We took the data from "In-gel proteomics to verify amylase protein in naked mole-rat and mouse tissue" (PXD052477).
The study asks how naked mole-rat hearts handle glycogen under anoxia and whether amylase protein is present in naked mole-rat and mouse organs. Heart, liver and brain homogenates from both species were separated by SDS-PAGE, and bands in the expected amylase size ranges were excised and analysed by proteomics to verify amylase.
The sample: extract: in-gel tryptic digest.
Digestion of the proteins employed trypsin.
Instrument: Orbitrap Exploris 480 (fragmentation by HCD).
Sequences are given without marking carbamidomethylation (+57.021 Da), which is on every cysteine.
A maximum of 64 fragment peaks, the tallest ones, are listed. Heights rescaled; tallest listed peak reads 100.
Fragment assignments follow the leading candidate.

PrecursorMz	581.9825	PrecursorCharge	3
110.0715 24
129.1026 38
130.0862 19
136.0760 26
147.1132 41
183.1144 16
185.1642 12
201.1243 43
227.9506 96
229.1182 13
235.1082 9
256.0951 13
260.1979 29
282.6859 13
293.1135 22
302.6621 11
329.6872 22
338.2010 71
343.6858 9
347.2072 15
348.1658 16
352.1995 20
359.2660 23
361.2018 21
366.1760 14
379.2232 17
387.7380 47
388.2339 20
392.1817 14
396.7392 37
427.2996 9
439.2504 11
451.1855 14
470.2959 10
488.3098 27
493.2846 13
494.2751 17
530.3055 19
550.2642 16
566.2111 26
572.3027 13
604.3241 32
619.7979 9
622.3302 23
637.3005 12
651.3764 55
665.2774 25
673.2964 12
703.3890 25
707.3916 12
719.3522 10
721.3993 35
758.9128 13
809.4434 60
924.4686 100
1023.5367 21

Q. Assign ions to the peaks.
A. 147.1132 = y1 +K; 260.1979 = y2 +I; 359.2660 = y3 +V; 488.3098 = y4 +E; 651.3764 = y5 +Y; 809.4434 = y7 +SA; 924.4686 = y8 +D; 1023.5367 = y9 +V; 229.1182 = b2 +EV; 366.1760 = b3 +H; 494.2751 = b4 +K; 622.3302 = b5 +Q; 721.3993 = b6 +V; 361.2018 = b6 2+; 129.1026 = y1-H2O; 130.0862 = y1-NH3; 470.2959 = y4-H2O; 348.1658 = b3-H2O; 604.3241 = b5-H2O; 302.6621 = b5-H2O 2+; 703.3890 = b6-H2O; 352.1995 = b6-H2O 2+; 201.1243 = a2; 235.1082 = int AY; 293.1135 = int YE; 392.1817 = int YEV; 451.1855 = int SAYE; 110.0715 = imm H; 136.0760 = imm Y

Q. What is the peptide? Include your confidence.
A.
- EVHKQVVDSAYEVIK	high, 99%

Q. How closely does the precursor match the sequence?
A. A theoretical m/z of 581.9807 puts the error at +3.1 ppm.

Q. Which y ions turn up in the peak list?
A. y1, y2, y3, y4, y5, y7, y8 and y9.

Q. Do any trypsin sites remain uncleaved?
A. 1 missed, following K4.